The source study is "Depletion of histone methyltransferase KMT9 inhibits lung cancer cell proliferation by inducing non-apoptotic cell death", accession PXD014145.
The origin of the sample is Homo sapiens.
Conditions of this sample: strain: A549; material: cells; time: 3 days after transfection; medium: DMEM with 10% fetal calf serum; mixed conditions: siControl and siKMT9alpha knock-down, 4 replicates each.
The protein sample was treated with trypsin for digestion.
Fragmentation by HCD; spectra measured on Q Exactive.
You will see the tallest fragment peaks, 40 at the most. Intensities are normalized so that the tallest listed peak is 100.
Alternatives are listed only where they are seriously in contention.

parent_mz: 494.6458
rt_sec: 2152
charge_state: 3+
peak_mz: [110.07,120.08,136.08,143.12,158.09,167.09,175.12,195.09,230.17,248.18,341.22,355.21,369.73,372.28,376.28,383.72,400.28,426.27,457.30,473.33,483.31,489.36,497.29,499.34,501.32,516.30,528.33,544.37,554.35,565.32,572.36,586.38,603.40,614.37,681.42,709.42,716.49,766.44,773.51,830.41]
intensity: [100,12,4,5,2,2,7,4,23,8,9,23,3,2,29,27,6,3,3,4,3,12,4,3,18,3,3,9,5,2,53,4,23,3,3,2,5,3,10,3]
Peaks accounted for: y(1)+ +K[TMT6plex] = 376.28 | y(2)+ +I = 489.36 | y(3)+ +N = 603.40 | y(4)+ +I = 716.49 | y(5)+ +G = 773.51 | b(2)+ +[TMT6plex]-GL = 400.28 | b(3)+ +T = 501.32 | b(4)+ +A = 572.36 | b(5)+ +H = 709.42 | b(5)++ = 355.21 | b(6)+ +G = 766.44 | b(6)++ = 383.72 | b(8)++ +IN = 497.29 | y(3)-NH3+ = 586.38 | b(3)-H2O+ = 483.31 | b(4)-H2O+ = 554.35 | a(2)+ = 372.28 | a(3)+ = 473.33 | a(4)+ = 544.37 | a(5)+ = 681.42 | int. HG-CO = 167.09 | int. HG = 195.09 | int. INI = 341.22 | immonium H = 110.07 | intact tag = 230.17
Candidate sequences: {"[TMT6plex]-GLTAHGINIK[TMT6plex]": 0.99}
Theoretical neutral mass: 1480.9131 Da
Mass error: +1.6 ppm
Intensity explained: 86%
From protein: Probable cysteine--tRNA ligase, mitochondrial (CARS2, Q9HA77)
Species: Homo sapiens
Neutral mass: 1480.916 Da
Order not fixed by the main ion series: G1-L2